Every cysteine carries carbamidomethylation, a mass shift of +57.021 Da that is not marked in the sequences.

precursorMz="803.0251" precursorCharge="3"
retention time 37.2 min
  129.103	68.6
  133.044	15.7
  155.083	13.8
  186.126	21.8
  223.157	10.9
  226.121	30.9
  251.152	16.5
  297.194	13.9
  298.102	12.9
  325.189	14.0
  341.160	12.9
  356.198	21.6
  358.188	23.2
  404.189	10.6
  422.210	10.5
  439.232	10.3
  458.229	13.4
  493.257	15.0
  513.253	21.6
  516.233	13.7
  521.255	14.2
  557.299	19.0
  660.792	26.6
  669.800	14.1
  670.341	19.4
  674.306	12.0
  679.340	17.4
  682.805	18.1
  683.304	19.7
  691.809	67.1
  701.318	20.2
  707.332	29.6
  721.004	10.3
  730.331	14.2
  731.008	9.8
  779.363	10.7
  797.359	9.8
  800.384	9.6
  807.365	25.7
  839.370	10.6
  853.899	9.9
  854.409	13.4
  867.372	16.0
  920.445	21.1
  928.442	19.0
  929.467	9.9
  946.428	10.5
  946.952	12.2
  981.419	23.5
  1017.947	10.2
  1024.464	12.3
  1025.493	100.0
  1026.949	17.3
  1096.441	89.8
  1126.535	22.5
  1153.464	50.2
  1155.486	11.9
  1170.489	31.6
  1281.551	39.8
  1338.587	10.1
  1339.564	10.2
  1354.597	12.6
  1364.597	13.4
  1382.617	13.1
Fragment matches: Imm-C(cam) (133.044), int PG (155.083), int GK (186.126), int HL-CO (223.157), int PGA (226.121), int HL (251.152), int CH (298.102), int PGAV (325.189), b3-NH3 (341.160), y3 (356.198), b3 (358.188), a4 (493.257), y10 2+ (513.253), y4 (516.233), b4 (521.255), a5 (679.340), b11-H2O 2+ (682.805), y6-H2O (683.304), b11 2+ (691.809), y6 (701.318), b5 (707.332), precursor-NH3 3+ (797.359), y7 (800.384), a6 (839.370), b15 2+ (853.899), b6 (867.372), y9 (928.442), b7 (981.419), b18-NH3 2+ (1017.947), y10 (1025.493), b8 (1096.441), y11 (1126.535), b9 (1153.464), b10 (1281.551), b11-H2O (1364.597), b11 (1382.617)
Assignment: NSRYWCNDGKTPGAVNACHLS (high, 99%)
Modifications: only the fixed ones
Elemental formula: C100H151N33O33S2
Calculated monoisotopic mass: 2406.0593 Da
Share of listed intensity explained: 65%
Cleavages seen: 14 of 20
From protein: Lysozyme C (LYZ, P61626)
Residues: 78-98
Stretches of unproven order: N1-R3, G13-A14, N16-A17, H19-S21

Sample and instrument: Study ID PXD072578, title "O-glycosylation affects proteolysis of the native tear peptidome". The sample analysed here came from Homo sapiens. Conditions of this sample: material: tear fluid; extract: endogenous peptides (10 kDa filtrate). These peptides were analyzed without prior protease digestion. These are HCD spectra acquired on Orbitrap Eclipse.